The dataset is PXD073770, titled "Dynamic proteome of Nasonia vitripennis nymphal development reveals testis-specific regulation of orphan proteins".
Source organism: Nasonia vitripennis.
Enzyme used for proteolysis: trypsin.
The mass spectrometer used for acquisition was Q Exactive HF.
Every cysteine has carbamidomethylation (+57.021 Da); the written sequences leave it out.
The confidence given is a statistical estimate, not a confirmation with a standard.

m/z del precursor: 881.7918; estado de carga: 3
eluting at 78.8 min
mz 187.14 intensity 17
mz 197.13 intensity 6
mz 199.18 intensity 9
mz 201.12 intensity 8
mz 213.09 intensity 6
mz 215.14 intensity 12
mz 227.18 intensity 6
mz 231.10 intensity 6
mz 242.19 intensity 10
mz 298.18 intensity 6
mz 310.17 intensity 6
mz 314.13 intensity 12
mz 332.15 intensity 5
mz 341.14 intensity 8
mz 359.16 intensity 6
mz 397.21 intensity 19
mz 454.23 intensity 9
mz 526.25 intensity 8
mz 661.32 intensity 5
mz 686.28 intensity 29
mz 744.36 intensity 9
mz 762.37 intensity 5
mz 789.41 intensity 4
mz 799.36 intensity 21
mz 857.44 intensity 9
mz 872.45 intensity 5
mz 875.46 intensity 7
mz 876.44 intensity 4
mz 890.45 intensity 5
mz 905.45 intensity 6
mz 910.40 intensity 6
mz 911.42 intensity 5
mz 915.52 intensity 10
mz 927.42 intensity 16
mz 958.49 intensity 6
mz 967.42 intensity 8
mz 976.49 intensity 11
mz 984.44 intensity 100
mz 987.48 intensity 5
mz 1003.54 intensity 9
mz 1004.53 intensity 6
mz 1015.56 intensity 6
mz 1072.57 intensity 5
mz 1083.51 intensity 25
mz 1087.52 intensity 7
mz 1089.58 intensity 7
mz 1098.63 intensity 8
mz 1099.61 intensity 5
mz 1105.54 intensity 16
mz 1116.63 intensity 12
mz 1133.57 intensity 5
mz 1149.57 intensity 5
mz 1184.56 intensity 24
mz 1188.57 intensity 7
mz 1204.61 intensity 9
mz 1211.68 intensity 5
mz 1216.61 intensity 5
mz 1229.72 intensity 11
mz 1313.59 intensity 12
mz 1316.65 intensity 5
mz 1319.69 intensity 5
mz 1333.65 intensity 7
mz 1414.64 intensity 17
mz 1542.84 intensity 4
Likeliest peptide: LLKPGIETYTITETVGQICESYK - 0.99
Formula: C118H191N27O39S
Monoisotopic mass: 2642.3513 Da
Bonds covered: 13 of 22
Neutral mass: 2642.354 Da
Fragment annotation: 187.14 internal TI-CO; 197.13 internal TI-H2O; 199.18 a2; 201.12 internal TV; 213.09 internal ET-H2O; 215.14 internal TI; 227.18 b2; 231.10 internal ET; 242.19 internal LK; 310.17 y2; 314.13 internal TET-H2O; 332.15 internal TET; 397.21 y3; 526.25 y4; 661.32 internal PGIETY; 686.28 y5; 799.36 y6; 910.40 y7-NH3; 927.42 y7; 967.42 y8-NH3; 984.44 y8; 1083.51 y9; 1087.52 y19-H2O++; 1098.63 b10-H2O; 1099.61 b10-NH3; 1116.63 b10; 1184.56 y10; 1229.72 b11; 1313.59 y11; 1414.64 y12; 1542.84 b14-H2O